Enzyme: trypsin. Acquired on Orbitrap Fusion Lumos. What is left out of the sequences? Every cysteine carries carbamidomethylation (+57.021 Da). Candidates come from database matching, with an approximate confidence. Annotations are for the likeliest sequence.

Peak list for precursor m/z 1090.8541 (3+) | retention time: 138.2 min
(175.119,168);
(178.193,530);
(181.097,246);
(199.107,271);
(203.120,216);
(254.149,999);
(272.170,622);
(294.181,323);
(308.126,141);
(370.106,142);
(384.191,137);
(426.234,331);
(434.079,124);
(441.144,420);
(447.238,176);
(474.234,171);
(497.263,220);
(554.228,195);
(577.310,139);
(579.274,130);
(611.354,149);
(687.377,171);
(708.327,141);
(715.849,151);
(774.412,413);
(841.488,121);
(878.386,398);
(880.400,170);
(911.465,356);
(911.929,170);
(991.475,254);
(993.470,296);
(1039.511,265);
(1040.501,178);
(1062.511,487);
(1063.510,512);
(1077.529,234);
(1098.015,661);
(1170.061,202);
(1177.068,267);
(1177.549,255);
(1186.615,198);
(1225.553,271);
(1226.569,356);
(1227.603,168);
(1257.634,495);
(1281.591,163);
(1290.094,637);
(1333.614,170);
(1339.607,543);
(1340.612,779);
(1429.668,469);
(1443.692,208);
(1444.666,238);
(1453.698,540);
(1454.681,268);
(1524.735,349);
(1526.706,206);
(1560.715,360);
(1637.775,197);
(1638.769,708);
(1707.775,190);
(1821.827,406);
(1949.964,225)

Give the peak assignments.
175.12 -> y1, 272.17 -> y2, 687.38 -> y6, 774.41 -> y7, 911.47 -> y8, 1039.51 -> y9, 1257.63 -> y11, 1429.67 -> y13, 1560.72 -> y14, 1707.78 -> y15, 1821.83 -> y16, 1098.02 -> y19++, 1177.07 -> y21++, 1290.09 -> y23++, 1333.61 -> y24++, 447.24 -> y8-H2O++, 1040.50 -> y18-H2O++, 1281.59 -> y23-NH3++, 254.15 -> b3-H2O, 308.13 -> int. GYS, 426.23 -> int. QSIP

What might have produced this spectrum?
GTLIGYSPEGTPLYNFMGDAFQHSSQSIPR
Confidence: 0.99

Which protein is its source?
Proton-coupled zinc antiporter SLC30A5 (SLC30A5, Q8TAD4), residues 372 to 401.